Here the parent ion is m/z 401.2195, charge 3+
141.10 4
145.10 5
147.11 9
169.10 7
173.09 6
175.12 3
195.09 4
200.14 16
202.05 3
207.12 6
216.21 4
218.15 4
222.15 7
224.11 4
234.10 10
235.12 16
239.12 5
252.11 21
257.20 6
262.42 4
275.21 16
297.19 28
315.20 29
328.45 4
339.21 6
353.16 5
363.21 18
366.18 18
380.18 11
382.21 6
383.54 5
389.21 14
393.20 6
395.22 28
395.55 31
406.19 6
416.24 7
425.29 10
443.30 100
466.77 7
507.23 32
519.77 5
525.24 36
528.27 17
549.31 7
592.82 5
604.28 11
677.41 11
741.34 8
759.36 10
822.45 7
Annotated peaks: 443.30 [y4] | 525.24 [b6] | 507.23 [b6-H2O] | 395.55 [precursor-H2O^3 13C] | 395.22 [precursor-H2O^3] | 297.19 [int PAK] | 252.11 [b3] | 363.21 [y10^3] | 528.27 [b11^2] | 235.12 [int PH] | 200.14 [int AK] | 275.21 [y2] | 604.28 [b7-H2O] | 677.41 [y6] | 380.18 [b8^2] | 425.29 [y4-H2O] | 759.36 [b8] | 234.10 [b3-H2O] | 147.11 [y1] | 741.34 [b8-H2O] | 466.77 [y9-H2O^2] | 169.10 [int PA] | 222.15 [y4^2] | 416.24 [y8-H2O^2] | 173.09 [int TA] | 207.12 [int PH-CO] | 339.21 [y6^2] | 406.19 [b5-H2O] | 257.20 [y2-H2O] | 145.10 [int TA-CO] | 239.12 [int HT] | 353.16 [b4] | 224.11 [a3] | 195.09 [int GH] | 141.10 [int PA-CO]
Rank 1: GGHTATPHPAKK [high, 99%]
Modifications: none
Elemental formula: C52H84N18O15
Mass error: +0.3 ppm
Backbone bonds with an ion: 7 of 11
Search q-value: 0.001
Precursor neutral mass: 1200.637 Da

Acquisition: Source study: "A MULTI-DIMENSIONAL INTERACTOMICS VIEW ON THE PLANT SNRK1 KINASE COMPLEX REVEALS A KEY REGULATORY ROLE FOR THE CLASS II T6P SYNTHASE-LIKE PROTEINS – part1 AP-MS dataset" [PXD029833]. Species sampled: Arabidopsis thaliana. The study maps the protein interaction landscape of the plant SnRK1 kinase complex in Arabidopsis. This part holds affinity purification–mass spectrometry runs of GSrhino-tagged SnRK1 subunits and interactors, expressed in cell cultures or seedlings, with some experiments using DSP cross-linking or digitonin. The digest was prepared with trypsin.